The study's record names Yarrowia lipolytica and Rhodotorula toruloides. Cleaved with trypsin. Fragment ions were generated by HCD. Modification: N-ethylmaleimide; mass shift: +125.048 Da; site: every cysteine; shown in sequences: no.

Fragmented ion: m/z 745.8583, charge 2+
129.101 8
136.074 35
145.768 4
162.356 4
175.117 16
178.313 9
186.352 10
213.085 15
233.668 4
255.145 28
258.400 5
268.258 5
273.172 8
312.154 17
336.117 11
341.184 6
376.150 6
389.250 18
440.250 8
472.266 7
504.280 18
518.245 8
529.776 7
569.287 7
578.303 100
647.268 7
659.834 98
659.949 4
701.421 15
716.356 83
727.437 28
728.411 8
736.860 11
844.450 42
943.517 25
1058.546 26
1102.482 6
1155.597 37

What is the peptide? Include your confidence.
GDYPDVKPDDLTR
ID confidence: very high, 99%
Other candidates: none found

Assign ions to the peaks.
175.117 (y1), 389.250 (y3), 504.280 (y4), 716.356 (y6), 844.450 (y7), 943.517 (y8), 472.266 (y8²⁺), 1058.546 (y9), 529.776 (y9²⁺), 1155.597 (y10), 578.303 (y10²⁺), 659.834 (y11²⁺), 336.117 (b3), 647.268 (b6), 736.860 (parent-H2O²⁺), 213.085 (PD internal), 312.154 (PDV internal), 341.184 (KPD internal), 376.150 (DYP internal), 440.250 (PDVK internal), 136.074 (Imm-Y)

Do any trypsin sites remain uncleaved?
No.

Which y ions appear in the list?
y1, y3, y4, y6, y7, y8, y9, y10 and y11.